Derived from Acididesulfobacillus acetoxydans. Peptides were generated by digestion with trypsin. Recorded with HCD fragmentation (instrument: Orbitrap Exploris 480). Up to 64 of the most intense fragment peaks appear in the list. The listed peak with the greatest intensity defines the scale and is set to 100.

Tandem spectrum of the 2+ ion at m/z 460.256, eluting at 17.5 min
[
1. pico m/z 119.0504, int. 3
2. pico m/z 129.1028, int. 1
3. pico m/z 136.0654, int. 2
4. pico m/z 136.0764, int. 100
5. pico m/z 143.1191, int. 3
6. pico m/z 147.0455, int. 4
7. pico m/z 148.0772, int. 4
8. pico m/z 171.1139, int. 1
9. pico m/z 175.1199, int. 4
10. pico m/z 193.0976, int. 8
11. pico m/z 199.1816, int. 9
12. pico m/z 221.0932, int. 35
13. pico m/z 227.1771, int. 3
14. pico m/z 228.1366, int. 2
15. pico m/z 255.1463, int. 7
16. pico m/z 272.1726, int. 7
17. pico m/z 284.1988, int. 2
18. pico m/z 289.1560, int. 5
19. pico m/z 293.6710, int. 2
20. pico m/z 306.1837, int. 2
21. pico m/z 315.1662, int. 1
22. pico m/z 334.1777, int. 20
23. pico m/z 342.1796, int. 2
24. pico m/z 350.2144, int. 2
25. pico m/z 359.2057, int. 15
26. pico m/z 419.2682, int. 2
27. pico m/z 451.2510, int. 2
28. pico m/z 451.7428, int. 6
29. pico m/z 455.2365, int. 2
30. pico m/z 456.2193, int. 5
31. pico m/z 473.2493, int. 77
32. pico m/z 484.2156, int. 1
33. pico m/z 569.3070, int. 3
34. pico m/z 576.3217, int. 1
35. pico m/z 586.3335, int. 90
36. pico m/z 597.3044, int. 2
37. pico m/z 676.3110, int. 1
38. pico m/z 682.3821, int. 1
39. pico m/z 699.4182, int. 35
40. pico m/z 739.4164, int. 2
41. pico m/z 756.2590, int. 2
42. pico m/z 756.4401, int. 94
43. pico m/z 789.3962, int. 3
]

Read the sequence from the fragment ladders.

The precursor ion at m/z 460.256 carries charge 2+, so its neutral mass is 918.497 Da.

In the y series, reading runs from the C-terminus and begins at water plus a proton (19.018):
y1 175.1199: +156.1021 = R
y2 272.1726: +97.0527 = P
y3 359.2057: +87.0331 = S
y4 473.2493: +114.0436 = N
y5 586.3335: +113.0842 = L/I
y6 699.4182: +113.0847 = L/I
y7 756.4401: +57.0219 = G
MH+ - last y ion: 163.06 = Y

b series, read from the N-terminus, beginning at a proton (1.007):
b2 221.0932: +220.0859 = a gap that fits G + Y (order open)
b3 334.1777: +113.0845 = L/I

The spectrum is assigned to YGLLNSPR, calculated mass 918.492 Da. These steps cannot tell L from I.

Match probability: 99%
Ions assigned: 136.08 immonium Y; 143.12 internal GL-CO; 171.11 internal GL; 175.12 y1; 193.10 a2; 199.18 internal LL-CO; 221.09 b2; 227.18 internal LL; 228.14 internal LN; 255.15 y2-NH3; 272.17 y2; 284.20 internal GLL; 293.67 y5^2+; 306.18 a3; 315.17 internal LNS; 334.18 b3; 342.18 y3-NH3; 350.21 y6^2+; 359.21 y3; 451.25 parent-H2O^2+; 451.74 parent-NH3^2+; 455.24 y4-H2O; 456.22 y4-NH3; 473.25 y4; 569.31 y5-NH3; 586.33 y5; 699.42 y6; 739.42 y7-NH3; 756.44 y7